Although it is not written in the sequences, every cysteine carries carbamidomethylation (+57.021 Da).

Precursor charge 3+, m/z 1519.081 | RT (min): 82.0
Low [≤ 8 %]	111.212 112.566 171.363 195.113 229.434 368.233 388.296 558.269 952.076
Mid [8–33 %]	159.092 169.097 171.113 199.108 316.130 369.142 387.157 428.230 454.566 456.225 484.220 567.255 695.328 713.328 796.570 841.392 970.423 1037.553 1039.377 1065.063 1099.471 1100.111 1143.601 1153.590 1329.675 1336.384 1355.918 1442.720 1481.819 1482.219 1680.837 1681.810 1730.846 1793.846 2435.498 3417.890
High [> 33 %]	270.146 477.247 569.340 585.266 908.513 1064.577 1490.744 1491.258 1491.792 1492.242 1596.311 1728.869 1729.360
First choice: TPAWEQQEEPPAPNPPEEELSAPEQRPLQLEEPLEPSPLR - high, 90%
Intensity explained: 69%; From protein: Apolipoprotein B receptor (APOBR, Q0VD83); Precursor neutral mass: 4554.221 Da
Labelled peaks: y(5) 569.340, y(8) 908.513, y(9) 1037.553, y(18)++ 1064.577, y(19)++ 1100.111, y(20)++ 1143.601, y(26)++ 1490.744, y(28)++ 1596.311, y(31)++ 1728.869, b(2) 199.108, b(3) 270.146, b(4) 456.225, b(5) 585.266, b(6) 713.328, b(7) 841.392, b(8) 970.423, b(9) 1099.471, y(3)-NH3 368.233, b(5)-H2O 567.255, b(6)-H2O 695.328, a(2) 171.113, a(4) 428.230, internal PA 169.097, internal PP 195.113, internal WE 316.130, internal PPAPN 477.247, internal PAWE 484.220, immonium W 159.092, y(26)++ iso1 1491.258, y(31)++ iso1 1729.360

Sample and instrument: Source organism: Homo sapiens. Sample conditions: material: primary macrophages; treatment: influenza A virus infection (H3N2 Udorn); time: 6 h; extract: phosphopeptide enrichment (iron affinity); method: Q Exactive positive DDA top10 HCD, 110 min gradient. The enzyme used for digestion was trypsin. Note that fragmentation was by HCD.